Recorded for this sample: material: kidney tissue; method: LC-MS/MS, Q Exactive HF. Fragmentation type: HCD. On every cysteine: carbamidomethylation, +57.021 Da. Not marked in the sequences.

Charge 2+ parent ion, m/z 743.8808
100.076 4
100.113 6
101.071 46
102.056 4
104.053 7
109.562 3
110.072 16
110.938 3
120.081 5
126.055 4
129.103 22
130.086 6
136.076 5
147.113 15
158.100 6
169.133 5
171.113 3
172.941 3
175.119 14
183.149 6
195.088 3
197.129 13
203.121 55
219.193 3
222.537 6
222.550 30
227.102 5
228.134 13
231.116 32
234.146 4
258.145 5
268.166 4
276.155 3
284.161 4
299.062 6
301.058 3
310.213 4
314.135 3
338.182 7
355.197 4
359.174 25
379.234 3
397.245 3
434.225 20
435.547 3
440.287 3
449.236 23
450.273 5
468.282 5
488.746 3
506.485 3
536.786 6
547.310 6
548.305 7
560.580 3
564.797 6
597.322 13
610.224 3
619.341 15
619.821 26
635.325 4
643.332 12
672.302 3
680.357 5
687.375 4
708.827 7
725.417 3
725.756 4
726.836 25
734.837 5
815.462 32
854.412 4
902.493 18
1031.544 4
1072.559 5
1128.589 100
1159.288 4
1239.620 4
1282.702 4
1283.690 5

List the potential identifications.
MVQPQ(+0.98)SPVAVSQSK
Conf.: 0.99
Other contenders: none

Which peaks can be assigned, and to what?
101.071,imm(Q)
104.053,imm(M)
129.103,y1-H2O+
130.086,y1-NH3+
147.113,y1+
169.133,internal-PV-CO
171.113,internal-VA
197.129,internal-PV
203.121,a2+
227.102,internal-PQ(+0.98)
228.134,internal-VQ
231.116,b2+
234.146,y2+
258.145,internal-AVS
268.166,internal-PVA
284.161,internal-SPV
314.135,internal-PQ(+0.98)S
355.197,internal-SPVA
359.174,b3+
449.236,y4+
548.305,y5+
564.797,y11++
619.341,y6+
619.821,y12-H2O++
672.302,b6+
815.462,y8+
902.493,y9+
1031.544,y10+
1128.589,y11+
1239.620,y12-NH3+

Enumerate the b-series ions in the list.
b2, b3 and b6.

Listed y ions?
y1, y2, y4, y5, y6, y8, y9, y10 and y11.